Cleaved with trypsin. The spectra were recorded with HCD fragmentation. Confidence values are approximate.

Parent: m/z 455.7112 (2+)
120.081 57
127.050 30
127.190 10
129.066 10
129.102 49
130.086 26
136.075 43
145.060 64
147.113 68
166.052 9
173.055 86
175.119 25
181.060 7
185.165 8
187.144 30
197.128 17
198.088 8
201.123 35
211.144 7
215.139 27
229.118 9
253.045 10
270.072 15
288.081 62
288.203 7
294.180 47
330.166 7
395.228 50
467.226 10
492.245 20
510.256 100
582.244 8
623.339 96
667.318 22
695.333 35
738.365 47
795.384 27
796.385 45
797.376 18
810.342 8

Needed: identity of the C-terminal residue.
Residue: lysine (K).

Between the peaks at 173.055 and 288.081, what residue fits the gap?
Spacing 115.026 -> aspartate (D), residue mass 115.027.

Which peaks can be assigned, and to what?
120.081 is Imm-F | 129.102 is y1-H2O | 130.086 is y1-NH3 | 145.060 is a2 | 147.113 is y1 | 173.055 is b2 | 201.123 is internal DI-CO | 229.118 is internal DI | 270.072 is b3-H2O | 288.081 is b3 | 294.180 is y2 | 330.166 is internal IDT | 395.228 is y3 | 492.245 is y4-H2O | 510.256 is y4 | 623.339 is y5 | 738.365 is y6 | 795.384 is y7

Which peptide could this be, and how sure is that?
DGDIDTFK, secure

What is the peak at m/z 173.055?
That peak, m/z 173.055, is b2: the first 2 residues (DG), charge 1+.

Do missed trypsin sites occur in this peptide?
Zero.

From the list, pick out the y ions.
y1, y2, y3, y4, y5, y6 and y7.